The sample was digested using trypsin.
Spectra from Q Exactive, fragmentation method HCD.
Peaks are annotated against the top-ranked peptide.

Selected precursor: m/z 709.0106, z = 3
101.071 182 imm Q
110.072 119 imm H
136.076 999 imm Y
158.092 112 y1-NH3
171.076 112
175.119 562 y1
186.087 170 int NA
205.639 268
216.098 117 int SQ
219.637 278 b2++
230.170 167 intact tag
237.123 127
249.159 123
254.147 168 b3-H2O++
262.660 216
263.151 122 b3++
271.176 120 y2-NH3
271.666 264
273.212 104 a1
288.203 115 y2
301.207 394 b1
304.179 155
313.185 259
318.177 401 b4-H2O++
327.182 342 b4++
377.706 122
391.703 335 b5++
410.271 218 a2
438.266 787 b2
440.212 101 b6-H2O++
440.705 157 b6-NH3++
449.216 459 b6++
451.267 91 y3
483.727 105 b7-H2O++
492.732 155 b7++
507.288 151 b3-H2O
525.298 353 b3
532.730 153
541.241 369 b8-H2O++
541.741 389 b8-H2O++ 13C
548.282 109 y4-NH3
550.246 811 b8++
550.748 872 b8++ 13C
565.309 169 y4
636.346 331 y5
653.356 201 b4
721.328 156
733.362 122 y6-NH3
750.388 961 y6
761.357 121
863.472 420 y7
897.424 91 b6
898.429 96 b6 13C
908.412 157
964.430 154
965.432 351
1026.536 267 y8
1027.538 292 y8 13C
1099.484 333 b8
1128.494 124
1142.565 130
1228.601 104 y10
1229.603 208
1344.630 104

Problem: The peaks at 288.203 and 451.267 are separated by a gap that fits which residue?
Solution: For a gap of 163.064, the match is tyrosine (Y), with residue mass 163.063.

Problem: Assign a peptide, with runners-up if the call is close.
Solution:
* (tmt)-AHSQEDSDYINANYIR 99%

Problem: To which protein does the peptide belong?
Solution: Tyrosine-protein phosphatase non-receptor type 7 (Ptpn7, P49445), residues 141 to 156.

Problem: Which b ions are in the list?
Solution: b1, b2, b3, b4, b5, b6, b7 and b8.

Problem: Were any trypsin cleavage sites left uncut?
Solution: Zero missed sites.

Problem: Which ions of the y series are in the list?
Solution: y1, y2, y3, y4, y5, y6, y7, y8 and y10.